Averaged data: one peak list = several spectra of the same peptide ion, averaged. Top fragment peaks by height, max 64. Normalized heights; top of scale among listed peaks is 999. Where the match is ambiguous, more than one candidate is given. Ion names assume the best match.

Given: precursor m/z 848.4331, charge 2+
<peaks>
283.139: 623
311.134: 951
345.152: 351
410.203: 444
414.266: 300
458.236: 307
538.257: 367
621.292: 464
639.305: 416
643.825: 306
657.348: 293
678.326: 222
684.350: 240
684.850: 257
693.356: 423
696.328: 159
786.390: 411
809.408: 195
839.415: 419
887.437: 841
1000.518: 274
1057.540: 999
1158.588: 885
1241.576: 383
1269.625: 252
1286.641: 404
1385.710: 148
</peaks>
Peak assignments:
* 414.266 = y4
* 657.348 = y6
* 786.390 = y7
* 887.437 = y8
* 1000.518 = y9
* 1057.540 = y10
* 1158.588 = y11
* 1286.641 = y12
* 643.825 = y12(2+)
* 1385.710 = y13
* 693.356 = y13(2+)
* 311.134 = b2
* 410.203 = b3
* 538.257 = b4
* 639.305 = b5
* 696.328 = b6
* 809.408 = b7
* 1269.625 = y12-NH3
* 684.350 = y13-H2O(2+)
* 684.850 = y13-NH3(2+)
* 621.292 = b5-H2O
* 283.139 = a2
* 839.415 = precursor-H2O(2+)
Match: YFVQTGLTENEGPLK - high, 99%
PTMs: none | Elemental formula: C77H118N18O25 | Intensity explained: 89% | Bond coverage: 9 of 14 | Stretches of unproven order: Y1-F2, N10-E11, G12-K15

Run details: Source species: Zea mays. Which fragmentation method? CID.